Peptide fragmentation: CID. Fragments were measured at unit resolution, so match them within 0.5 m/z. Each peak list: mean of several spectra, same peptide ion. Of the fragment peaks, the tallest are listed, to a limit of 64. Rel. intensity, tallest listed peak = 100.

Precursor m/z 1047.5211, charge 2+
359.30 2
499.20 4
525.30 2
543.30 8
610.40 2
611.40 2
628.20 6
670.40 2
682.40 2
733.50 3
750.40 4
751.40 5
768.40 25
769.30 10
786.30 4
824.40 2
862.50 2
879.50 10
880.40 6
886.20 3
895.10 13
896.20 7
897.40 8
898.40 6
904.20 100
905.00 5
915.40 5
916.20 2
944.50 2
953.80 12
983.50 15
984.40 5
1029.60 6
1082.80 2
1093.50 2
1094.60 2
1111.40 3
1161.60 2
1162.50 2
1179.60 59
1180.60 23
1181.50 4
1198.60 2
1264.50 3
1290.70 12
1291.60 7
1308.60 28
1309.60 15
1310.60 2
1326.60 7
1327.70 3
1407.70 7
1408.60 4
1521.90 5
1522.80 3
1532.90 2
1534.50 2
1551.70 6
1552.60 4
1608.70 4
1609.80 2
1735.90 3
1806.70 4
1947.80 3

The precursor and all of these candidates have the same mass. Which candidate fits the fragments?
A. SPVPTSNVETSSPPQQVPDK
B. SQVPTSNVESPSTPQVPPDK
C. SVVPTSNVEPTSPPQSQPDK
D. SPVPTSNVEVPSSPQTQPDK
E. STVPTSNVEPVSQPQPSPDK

The answer is E.

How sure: 99%
Peak identities:
m/z 359.30: y3
m/z 543.30: y5
m/z 983.50: y9
m/z 1179.60: y11
m/z 1308.60: y12
m/z 1407.70: y13
m/z 1608.70: y15
m/z 904.20: y17++
m/z 953.80: y18++
m/z 786.30: b8
m/z 915.40: b9
m/z 1198.60: b12
m/z 1326.60: b13
m/z 1551.70: b15
m/z 1735.90: b17
m/z 1947.80: b19
m/z 525.30: y5-H2O
m/z 750.40: y7-H2O
m/z 751.40: y7-NH3
m/z 879.50: y8-NH3
m/z 1161.60: y11-H2O
m/z 1162.50: y11-NH3
m/z 1290.70: y12-H2O
m/z 895.10: y17-H2O++
m/z 670.40: b7-NH3
m/z 897.40: b9-H2O
m/z 1093.50: b11-H2O
m/z 1094.60: b11-NH3
m/z 768.40: y7 or b8-H2O
m/z 880.40: y8-NH3 isotope
m/z 984.40: y9 isotope
m/z 1327.70: b13 isotope
m/z 1408.60: y13 isotope
m/z 1552.60: b15 isotope
m/z 1609.80: y15 isotope